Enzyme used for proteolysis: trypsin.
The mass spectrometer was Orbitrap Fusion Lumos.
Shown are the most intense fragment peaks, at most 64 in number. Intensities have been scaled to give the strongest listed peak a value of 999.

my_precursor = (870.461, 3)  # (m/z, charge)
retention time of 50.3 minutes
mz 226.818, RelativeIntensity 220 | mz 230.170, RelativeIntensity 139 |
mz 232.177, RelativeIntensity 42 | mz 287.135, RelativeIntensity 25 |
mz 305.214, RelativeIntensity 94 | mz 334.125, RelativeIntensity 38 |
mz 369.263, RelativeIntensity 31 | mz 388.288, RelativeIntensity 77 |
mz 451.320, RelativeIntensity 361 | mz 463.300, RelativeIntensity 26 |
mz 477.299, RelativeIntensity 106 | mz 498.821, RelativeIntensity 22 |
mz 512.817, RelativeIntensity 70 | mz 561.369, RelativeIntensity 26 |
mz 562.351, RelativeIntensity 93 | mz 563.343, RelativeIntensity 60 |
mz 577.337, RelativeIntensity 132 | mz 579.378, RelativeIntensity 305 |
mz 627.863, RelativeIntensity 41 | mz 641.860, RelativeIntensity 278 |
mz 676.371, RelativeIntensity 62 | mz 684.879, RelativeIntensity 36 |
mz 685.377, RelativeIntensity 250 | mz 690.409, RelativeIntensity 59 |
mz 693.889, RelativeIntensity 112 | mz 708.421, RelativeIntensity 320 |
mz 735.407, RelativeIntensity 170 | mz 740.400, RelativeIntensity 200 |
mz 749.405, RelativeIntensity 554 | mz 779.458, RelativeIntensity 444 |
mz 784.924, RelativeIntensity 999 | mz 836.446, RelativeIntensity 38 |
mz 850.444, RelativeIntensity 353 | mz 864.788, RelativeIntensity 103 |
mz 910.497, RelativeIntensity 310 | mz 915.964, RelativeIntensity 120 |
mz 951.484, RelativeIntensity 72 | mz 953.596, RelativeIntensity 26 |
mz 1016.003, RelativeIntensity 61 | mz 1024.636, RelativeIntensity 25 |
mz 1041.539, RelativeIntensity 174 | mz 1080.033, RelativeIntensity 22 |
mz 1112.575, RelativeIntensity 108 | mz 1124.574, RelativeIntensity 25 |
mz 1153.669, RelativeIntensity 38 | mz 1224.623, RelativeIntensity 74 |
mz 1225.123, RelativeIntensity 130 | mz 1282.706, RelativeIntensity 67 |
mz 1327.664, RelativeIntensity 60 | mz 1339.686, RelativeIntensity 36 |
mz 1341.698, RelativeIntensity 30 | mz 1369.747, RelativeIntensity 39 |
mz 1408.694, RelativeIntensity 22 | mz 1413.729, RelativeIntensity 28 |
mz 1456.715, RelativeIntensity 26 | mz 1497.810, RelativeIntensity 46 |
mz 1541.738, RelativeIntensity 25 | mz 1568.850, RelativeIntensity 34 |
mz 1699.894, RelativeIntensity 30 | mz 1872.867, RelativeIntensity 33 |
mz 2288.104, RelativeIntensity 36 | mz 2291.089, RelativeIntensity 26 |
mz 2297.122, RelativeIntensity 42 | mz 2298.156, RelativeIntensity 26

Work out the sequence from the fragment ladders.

The precursor has m/z 870.461 and charge 3+, which gives a neutral mass of 2608.361 Da.

Starting from water plus a proton (19.018), the y series reads from the C-terminus:
y1 451.320: +432.302 = K(+304.21)
y2 579.378: +128.058 = Q
y3 708.421: +129.043 = E
y4 779.458: +71.037 = A
y5 910.497: +131.039 = M
y6 1041.539: +131.042 = M
y7 1112.575: +71.036 = A
y9 1327.664: +215.089 = a gap that could be N + T, or Q + S
y10 1456.715: +129.051 = E
y ion 1872.867: +416.152 = a gap, left open
Delta mass, final y ion to intact peptide (MH+): 736.50 = K(+304.21) with the terminal +304.21

b-ion series, N-terminus onward, starting at 1.007 (a proton):
b ion 953.596: +952.589 = a gap, left open
b ion 1024.636: +71.040 = A
b ion 1153.669: +129.033 = E
b ion 1282.706: +129.037 = E
b ion 1369.747: +87.041 = S
b ion 1497.810: +128.063 = Q
b ion 1568.850: +71.040 = A
b ion 1699.894: +131.044 = M

Joining the ladders at b 953.596 and y 1872.867: 216.09 = a gap that could be C + L/I, or D + T, or E + S

What the steps support is [+304.2071]-K[+304.2071][gap 216.09]AEESQAMMAEQK[+304.2071]; they leave the rest open.

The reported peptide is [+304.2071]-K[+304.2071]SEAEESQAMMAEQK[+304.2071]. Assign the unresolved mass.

SE accounts for the 216.09 gap (calc. 216.075).
Peptide mass: 2608.366 Da (calculated).

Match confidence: 99%
Labelled peaks: 287.135 (int SQA); 305.214 (whole tag); 334.125 (int AMM); 369.263 (b1 2+); 451.320 (y1); 477.299 (b3 2+); 512.817 (b4 2+); 561.369 (y2-H2O); 562.351 (y2-NH3); 577.337 (b5 2+); 579.378 (y2); 641.860 (b6 2+); 676.371 (b7-H2O 2+); 685.377 (b7 2+); 690.409 (y3-H2O); 708.421 (y3); 740.400 (b8-H2O 2+); 749.405 (b8 2+); 779.458 (y4); 784.924 (b9 2+); 850.444 (b10 2+); 864.788 (prec-NH3 3+); 910.497 (y5); 915.964 (b11 2+); 951.484 (b12 2+); 953.596 (b3); 1016.003 (b13 2+); 1024.636 (b4); 1041.539 (y6); 1080.033 (b14 2+); 1112.575 (y7); 1153.669 (b5); 1282.706 (b6); 1327.664 (y9); 1369.747 (b7); 1456.715 (y10); 1497.810 (b8); 1568.850 (b9); 1699.894 (b10); 1872.867 (y14)